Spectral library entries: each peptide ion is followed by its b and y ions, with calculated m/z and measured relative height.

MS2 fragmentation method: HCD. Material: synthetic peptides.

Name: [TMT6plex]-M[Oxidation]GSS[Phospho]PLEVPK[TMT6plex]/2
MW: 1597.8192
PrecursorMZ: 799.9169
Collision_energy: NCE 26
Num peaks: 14
376.276 12 y1+
377.206 7 b1+
434.227 3 b2+
473.328 100 y2+
521.259 5 b3+
572.397 21 y3+
688.257 4 b4+
701.440 13 y4+
814.524 2 y5+
898.394 2 b6+
911.576 50 y6+
1027.437 5 b7+
1126.505 6 b8+
1222.628 1 y9+

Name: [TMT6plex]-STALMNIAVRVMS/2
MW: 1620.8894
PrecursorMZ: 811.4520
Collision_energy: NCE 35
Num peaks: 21
237.090 14 y2+
317.202 49 b1+
418.250 40 b2+
489.287 60 b3+
492.260 14 y4+
602.371 67 b4+
643.876 95 b10++
662.365 19 y6+
693.410 44 b11++
733.412 44 b5+
758.931 100 b12++
775.449 19 y7+
847.455 84 b6+
889.492 16 y8+
960.539 33 b7+
1020.533 42 y9+
1031.576 33 b8+
1130.644 14 b9+
1133.617 30 y10+
1204.654 33 y11+
1305.702 33 y12+

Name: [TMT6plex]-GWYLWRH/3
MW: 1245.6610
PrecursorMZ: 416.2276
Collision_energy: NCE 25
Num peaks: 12
156.077 21 y1+
249.632 9 y3++
287.192 5 b1+
306.174 17 y4++
312.178 17 y2+
387.706 5 y5++
473.271 42 b2+
498.257 100 y3+
546.303 21 b6++
611.341 45 y4+
636.334 82 b3+
749.418 14 b4+

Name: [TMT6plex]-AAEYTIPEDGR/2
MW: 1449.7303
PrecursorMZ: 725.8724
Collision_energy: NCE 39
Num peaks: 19
175.119 11 y1+
232.140 100 y2+
287.135 2 y5++
301.207 19 b1+
347.167 15 y3+
372.244 12 b2+
501.287 25 b3+
573.263 16 y5+
664.350 18 b4+
686.347 4 y6+
765.398 35 b5+
787.394 4 y7+
878.482 12 b6+
950.458 7 y8+
1079.500 3 y9+
1104.578 1 b8+
1150.537 6 y10+
1219.604 4 b9+
1276.626 2 b10+

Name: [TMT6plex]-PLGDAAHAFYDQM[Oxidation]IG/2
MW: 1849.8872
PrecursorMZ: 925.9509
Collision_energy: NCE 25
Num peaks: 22
336.159 8 y3+
440.307 4 b2+
464.217 5 y4+
481.766 10 b8++
555.301 7 b9++
579.244 3 y5+
612.355 13 b4+
636.832 12 b10++
683.393 3 b5+
694.346 32 b11++
742.308 4 y6+
754.430 15 b6+
758.375 45 b12++
831.893 100 b13++
888.435 65 b14++
889.376 3 y7+
891.489 14 b7+
962.526 15 b8+
1109.594 12 b9+
1239.546 3 y11+
1272.657 7 b10+
1387.684 13 b11+

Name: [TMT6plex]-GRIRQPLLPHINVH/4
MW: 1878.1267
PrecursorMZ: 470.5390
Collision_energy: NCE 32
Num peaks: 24
156.077 100 y1+
255.145 8 y2+
280.850 2 b5+++
310.169 9 y5++
313.201 4 b6+++
350.896 32 b7+++
356.743 2 b4++
358.696 28 y6++
369.188 14 y3+
388.591 34 b8+++
420.772 5 b5++
420.942 45 b9+++
466.628 46 b10+++
482.272 24 y4+
504.323 16 b11+++
525.840 30 b7++
542.337 67 b12+++
575.360 19 b13+++
582.382 55 b8++
619.331 13 y5+
630.909 7 b9++
699.438 22 b10++
716.384 13 y6+
813.002 3 b12++

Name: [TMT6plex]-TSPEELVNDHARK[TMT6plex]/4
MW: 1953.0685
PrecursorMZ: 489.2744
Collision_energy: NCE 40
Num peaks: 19
266.692 2 y2++
302.211 3 y3++
331.218 16 b1+
370.740 53 y4++
376.276 22 y1+
418.250 100 b2+
428.254 7 y5++
485.275 43 y6++
534.809 48 y7++
591.351 27 y8++
603.414 1 y3+
644.345 41 b4+
655.873 23 y9++
720.394 4 y10++
740.473 1 y4+
773.388 40 b5+
812.436 4 y12++
886.472 4 b6+
969.543 1 y6+

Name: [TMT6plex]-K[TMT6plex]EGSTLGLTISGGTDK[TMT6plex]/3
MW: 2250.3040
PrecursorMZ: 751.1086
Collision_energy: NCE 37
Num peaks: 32
294.218 1 b1++
358.739 4 b2++
376.276 38 y1+
387.250 2 b3++
430.766 7 b4++
481.290 28 b5++
491.303 11 y2+
537.832 25 b6++
566.342 100 b7++
587.428 4 b1+
592.350 7 y3+
622.884 52 b8++
649.372 14 y4+
673.408 48 b9++
706.393 34 y5+
716.471 4 b2+
729.950 6 b10++
773.466 7 b11++
793.425 70 y6+
801.977 1 b12++
830.488 1 b13++
860.524 3 b4+
906.509 19 y7+
938.525 1 b15++
961.572 6 b5+
1007.557 15 y8+
1074.656 4 b6+
1120.641 2 y9+
1131.677 12 b7+
1177.663 6 y10+
1244.761 6 b8+
1345.809 4 b9+